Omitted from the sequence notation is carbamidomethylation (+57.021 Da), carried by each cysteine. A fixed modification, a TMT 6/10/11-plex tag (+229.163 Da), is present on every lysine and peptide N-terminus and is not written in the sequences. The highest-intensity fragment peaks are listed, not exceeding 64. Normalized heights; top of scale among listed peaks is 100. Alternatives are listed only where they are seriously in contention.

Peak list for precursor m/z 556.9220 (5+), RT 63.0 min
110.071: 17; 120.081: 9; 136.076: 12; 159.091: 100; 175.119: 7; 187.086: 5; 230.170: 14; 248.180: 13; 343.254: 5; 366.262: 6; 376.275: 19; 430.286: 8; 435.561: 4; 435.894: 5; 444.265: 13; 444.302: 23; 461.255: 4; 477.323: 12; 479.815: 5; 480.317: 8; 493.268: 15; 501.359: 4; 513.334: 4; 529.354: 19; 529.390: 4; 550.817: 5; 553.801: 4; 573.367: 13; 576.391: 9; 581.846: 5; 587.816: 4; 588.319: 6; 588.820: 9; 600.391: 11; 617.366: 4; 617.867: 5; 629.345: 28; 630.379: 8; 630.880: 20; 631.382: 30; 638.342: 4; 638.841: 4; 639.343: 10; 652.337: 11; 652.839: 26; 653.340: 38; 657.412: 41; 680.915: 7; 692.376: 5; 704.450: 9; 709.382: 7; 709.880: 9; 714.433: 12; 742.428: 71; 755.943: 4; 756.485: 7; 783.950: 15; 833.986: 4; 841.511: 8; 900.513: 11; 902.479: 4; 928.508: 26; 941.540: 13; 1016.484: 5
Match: ISVAGVTSGNVGYLAHAIHQVTK
Confidence: confident, 99%
Modifications: only the fixed ones | Chemical formula: C119[13C]8H208N32[15N]2O35 | Precursor error: -0.5 ppm | Protein: Aspartate aminotransferase, mitochondrial (Got2, P05202) | Protein's organism: Mus musculus | Order taken from the database: T7-V11, G12-L14, H16-I18
Fragment annotation: {"imm H": 110.071, "imm Y": 136.076, "tag ion": 230.170, "b1": 343.254, "y1": 376.275, "b2": 430.286, "y2": 477.323, "a3": 501.359, "b3": 529.354, "y3": 576.391, "y8^2+": 581.846, "b4": 600.391, "y9^2+": 617.366, "y9^2+ 13C": 617.867, "b5": 657.412, "y4": 704.450, "b6": 756.485, "y12^2+": 783.950, "y5": 841.511}

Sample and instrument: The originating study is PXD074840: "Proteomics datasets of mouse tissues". Species sampled: Mus musculus. Tissue-resolved proteome and N-glycoproteome atlas of adult male and female C57BL/6N mice across many tissues. Each tissue was analysed as a TMT 11-plex set of five males and five females plus a pooled reference. Sample conditions: strain: C57BL/6N; sex: male and female mixed in TMT set. enzyme=trypsin. Recorded with HCD fragmentation (instrument: Orbitrap Exploris 240).